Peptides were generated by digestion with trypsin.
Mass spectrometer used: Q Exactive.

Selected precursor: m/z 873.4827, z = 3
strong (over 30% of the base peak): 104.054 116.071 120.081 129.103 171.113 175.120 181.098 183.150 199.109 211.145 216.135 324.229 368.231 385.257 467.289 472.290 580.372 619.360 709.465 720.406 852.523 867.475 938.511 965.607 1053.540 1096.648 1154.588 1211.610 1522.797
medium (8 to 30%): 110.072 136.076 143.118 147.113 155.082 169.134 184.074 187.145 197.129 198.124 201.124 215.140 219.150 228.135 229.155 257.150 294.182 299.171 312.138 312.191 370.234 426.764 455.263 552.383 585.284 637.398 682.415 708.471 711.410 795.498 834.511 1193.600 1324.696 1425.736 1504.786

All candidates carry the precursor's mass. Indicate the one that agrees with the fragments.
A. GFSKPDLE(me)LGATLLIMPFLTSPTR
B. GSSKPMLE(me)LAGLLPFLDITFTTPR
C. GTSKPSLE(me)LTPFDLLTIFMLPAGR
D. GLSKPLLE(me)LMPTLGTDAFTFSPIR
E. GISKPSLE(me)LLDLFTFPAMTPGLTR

Option: D; peptide: GLSKPLLE(me)LMPTLGTDAFTFSPIR. Matched b and y ions: 1 for A, 1 for B, 1 for C, 19 for D and 2 for E.

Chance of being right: 0.90
Peak annotations: 175.120: y1; 385.257: y3; 472.290: y4; 619.360: y5; 720.406: y6; 867.475: y7; 938.511: y8; 1053.540: y9; 1154.588: y10; 1211.610: y11; 1324.696: y12; 1425.736: y13; 1522.797: y14; 171.113: b2; 709.465: b7; 852.523: b8; 426.764: b8++; 965.607: b9; 1096.648: b10; 455.263: y4-NH3; 228.135: y4-NH3++; 1193.600: y11-H2O; 1504.786: y14-H2O; 368.231: b4-H2O; 834.511: b8-H2O; 143.118: a2; 181.098: int(PT-H2O); 183.150: int(PL-CO); 187.145: int(TL-CO); 197.129: int(TL-H2O); 198.124: int(SK-H2O); 199.109: int(PT); 201.124: int(LS); 211.145: int(PL); 215.140: int(TL); 216.135: int(SK); 229.155: int(LE(me)-CO); 257.150: int(LE(me)); 294.182: int(PTL-H2O); 312.191: int(PTL); 324.229: int(PLL); 370.234: int(LLE(me)); 467.289: int(PLLE(me)); 580.372: int(PLLE(me)L); 711.410: int(PLLE(me)LM); 104.054: immonium M; 120.081: immonium F